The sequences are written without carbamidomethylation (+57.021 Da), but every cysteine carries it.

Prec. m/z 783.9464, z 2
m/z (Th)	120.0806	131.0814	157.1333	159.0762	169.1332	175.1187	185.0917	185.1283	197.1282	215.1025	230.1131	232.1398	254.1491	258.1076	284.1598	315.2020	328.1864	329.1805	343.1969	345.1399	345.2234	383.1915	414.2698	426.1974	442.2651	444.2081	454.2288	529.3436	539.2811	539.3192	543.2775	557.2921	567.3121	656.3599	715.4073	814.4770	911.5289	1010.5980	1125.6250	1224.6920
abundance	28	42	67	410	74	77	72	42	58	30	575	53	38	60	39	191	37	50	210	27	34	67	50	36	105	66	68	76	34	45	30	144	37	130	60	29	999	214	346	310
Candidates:
#1 TGAIVDVPVGEALLGR - 99%
Chemical formula: C69H119N19O22
Precursor error: +0.3 ppm
Explained intensity: 92%
Backbone bonds with an ion: 12 of 15
Organism: Brugia malayi
Order taken from the database: T1-G2, G10-E11, A12-L13
Peaks accounted for:
a2 131.0814
int(AI-CO) 157.1333
b2 159.0762
int(VP-CO) 169.1332
y1 175.1187
int(AI) 185.1283
int(VP) 197.1282
int(VD) 215.1025
b3 230.1131
y2 232.1398
int(PVG) 254.1491
int(GEA) 258.1076
a4 315.2020
int(IVD) 328.1864
b4 343.1969
y3 345.2234
int(PVGE) 383.1915
a5 414.2698
b5 442.2651
int(PVGEA) 454.2288
y5 529.3436
b6-H2O 539.2811
b6 557.2921
int(PVGEAL) 567.3121
b7 656.3599
y7 715.4073
y8 814.4770
y9 911.5289
y10 1010.5980
y11 1125.6250
y12 1224.6920

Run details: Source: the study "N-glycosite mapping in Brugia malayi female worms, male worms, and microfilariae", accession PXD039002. Sampled organism(s): Brugia malayi. Recorded for this sample: material: whole worms; time: adult male; treatment: PNGase F deglycosylation in 18O water; extract: total tryptic peptides (no enrichment). The proteins were cleaved with trypsin. Note that the instrument was Q Exactive.